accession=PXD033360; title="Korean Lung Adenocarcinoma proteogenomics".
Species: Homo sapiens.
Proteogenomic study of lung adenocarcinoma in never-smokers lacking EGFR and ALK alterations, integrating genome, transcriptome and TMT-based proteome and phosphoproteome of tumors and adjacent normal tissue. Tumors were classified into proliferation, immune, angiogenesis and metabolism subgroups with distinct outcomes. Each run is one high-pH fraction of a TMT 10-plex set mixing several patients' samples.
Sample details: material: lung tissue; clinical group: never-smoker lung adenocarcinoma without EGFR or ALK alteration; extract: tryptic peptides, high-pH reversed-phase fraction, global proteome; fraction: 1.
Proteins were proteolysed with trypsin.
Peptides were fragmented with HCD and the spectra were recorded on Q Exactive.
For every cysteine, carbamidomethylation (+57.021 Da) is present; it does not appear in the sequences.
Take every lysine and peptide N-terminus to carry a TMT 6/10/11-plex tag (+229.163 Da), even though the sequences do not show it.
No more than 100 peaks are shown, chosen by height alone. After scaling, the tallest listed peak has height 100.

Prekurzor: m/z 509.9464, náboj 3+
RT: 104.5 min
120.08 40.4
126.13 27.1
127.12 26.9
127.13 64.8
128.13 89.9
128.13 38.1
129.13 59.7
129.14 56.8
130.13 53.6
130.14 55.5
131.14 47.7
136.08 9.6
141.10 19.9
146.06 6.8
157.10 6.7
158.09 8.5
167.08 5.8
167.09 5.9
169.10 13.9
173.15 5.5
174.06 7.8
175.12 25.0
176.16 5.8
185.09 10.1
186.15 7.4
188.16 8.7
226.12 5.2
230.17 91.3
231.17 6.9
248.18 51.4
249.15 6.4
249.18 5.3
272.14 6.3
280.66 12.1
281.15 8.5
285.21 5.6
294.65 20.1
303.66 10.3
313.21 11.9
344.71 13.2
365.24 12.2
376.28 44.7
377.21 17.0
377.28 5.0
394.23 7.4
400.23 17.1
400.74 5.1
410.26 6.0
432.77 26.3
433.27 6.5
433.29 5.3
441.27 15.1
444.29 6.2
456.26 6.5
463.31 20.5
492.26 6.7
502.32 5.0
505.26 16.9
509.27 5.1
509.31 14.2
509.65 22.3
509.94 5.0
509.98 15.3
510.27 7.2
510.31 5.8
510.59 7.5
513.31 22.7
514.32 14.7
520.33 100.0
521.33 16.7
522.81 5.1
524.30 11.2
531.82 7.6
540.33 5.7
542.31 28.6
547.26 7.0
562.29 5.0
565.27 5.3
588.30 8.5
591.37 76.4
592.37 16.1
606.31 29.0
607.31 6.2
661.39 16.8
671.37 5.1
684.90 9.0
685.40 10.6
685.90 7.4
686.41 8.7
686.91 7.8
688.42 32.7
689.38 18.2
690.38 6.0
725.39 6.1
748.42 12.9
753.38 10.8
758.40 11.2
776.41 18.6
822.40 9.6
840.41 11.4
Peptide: M[Oxidation]QTFSPAGSK, 99%
PTMs: oxidation on M1
Calculated mass: 1526.8169 Da
Intensity explained: 64%
Cleavages seen: 9 of 9
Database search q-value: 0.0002
Source protein: Laminin subunit alpha-5 (LAMA5, O15230)
Taxon: Homo sapiens
Annotated peaks: 376.28 -> y1, 463.31 -> y2, 520.33 -> y3, 591.37 -> y4, 688.42 -> y5, 344.71 -> y5^2, 377.21 -> b1, 505.26 -> b2, 606.31 -> b3, 753.38 -> b4, 840.41 -> b5, 502.32 -> y3-18, 441.27 -> b2-64, 542.31 -> b3-64, 588.30 -> b3-18, 776.41 -> b5-64, 822.40 -> b5-18, 725.39 -> a4, 226.12 -> int(PAG), 120.08 -> immonium F, 230.17 -> whole tag, 126.13 -> reporter, 127.12 -> reporter, 127.13 -> reporter, 128.13 -> reporter, 128.13 -> reporter, 129.13 -> reporter, 129.14 -> reporter, 130.13 -> reporter, 130.14 -> reporter, 131.14 -> reporter, 231.17 -> whole tag 13C, 377.28 -> y1 13C, 521.33 -> y3 13C, 592.37 -> y4 13C, 607.31 -> b3 13C